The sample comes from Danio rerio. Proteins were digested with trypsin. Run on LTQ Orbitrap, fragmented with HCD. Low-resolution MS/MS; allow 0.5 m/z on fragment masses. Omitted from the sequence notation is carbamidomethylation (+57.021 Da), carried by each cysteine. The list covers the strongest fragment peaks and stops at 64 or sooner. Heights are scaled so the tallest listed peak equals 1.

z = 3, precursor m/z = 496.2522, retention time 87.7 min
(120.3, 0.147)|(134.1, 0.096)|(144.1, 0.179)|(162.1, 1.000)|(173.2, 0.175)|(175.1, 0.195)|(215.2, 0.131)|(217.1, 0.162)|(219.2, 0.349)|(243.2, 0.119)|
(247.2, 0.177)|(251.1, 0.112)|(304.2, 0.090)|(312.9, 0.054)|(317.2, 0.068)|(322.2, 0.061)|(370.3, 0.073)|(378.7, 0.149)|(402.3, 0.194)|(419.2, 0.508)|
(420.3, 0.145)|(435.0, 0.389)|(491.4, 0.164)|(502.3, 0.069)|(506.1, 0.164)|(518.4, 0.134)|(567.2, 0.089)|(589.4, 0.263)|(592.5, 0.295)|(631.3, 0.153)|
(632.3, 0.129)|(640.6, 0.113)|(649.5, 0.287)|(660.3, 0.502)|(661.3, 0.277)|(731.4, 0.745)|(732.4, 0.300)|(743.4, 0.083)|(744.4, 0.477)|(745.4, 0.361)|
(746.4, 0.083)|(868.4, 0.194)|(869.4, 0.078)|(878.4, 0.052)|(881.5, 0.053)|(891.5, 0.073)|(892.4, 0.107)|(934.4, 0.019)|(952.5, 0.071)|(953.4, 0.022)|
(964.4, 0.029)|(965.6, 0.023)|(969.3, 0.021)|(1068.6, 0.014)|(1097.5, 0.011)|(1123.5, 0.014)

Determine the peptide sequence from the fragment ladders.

The precursor sits at m/z 496.2522 with charge 3+, so the neutral mass is 1485.735 Da.

Reading from the C-terminal end, the y series starts at water plus a proton (19.018):
y1 175.1: +156.1 = R
y2 322.2: +147.1 = F
y3 419.2: +97.0 = P
y4 518.4: +99.2 = V
y5 589.4: +71.0 = A
y6 660.3: +70.9 = A
y7 731.4: +71.1 = A
y8 868.4: +137.0 = H
From the last y ion to the whole peptide (MH+): 618.3 = a gap (residues unknown)

The b ions, taken from the N-terminus, build up from a proton (1.007):
b ion 506.1: +505.1 = a gap (residues unknown)
b ion 969.3: +463.2 = a gap (residues unknown)
b ion 1068.6: +99.3 = V
The last b ion falls 400.1 short of MH+ minus water, which corresponds to a gap (residues unknown)

Across the two ladders, b 506.1 to the complement of y 868.4: 113.2 = L/I

Reading, N- to C-terminus: [505.1]LHAAAVPFR (unresolved stretches are given as masses). L is written for L/I.

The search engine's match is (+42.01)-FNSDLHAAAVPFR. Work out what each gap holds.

- (+42.01)-FNSD: calculated 505.181, observed 505.1
Total: 1485.736 Da calculated, 1485.735 Da from the precursor.

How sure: good, 85%
Peak identities:
162.1: a1+
175.1: y1+
304.2: b2+ or y2-H2O+
322.2: y2+
378.7: b6++
402.3: y3-NH3+
419.2: y3+
420.3: y3+ M+1
435.0: y8++
491.4: y9++
506.1: b4+
518.4: y4+
589.4: y5+
592.5: y11++
649.5: y12++
660.3: y6+
661.3: y6+ M+1
731.4: y7+
732.4: y7+ M+1
868.4: y8+
869.4: y8+ M+1
952.5: b9-NH3+
953.4: b9-NH3+ M+1
964.4: y9-NH3+
965.6: y9-NH3+ M+1
969.3: b9+
1068.6: b10+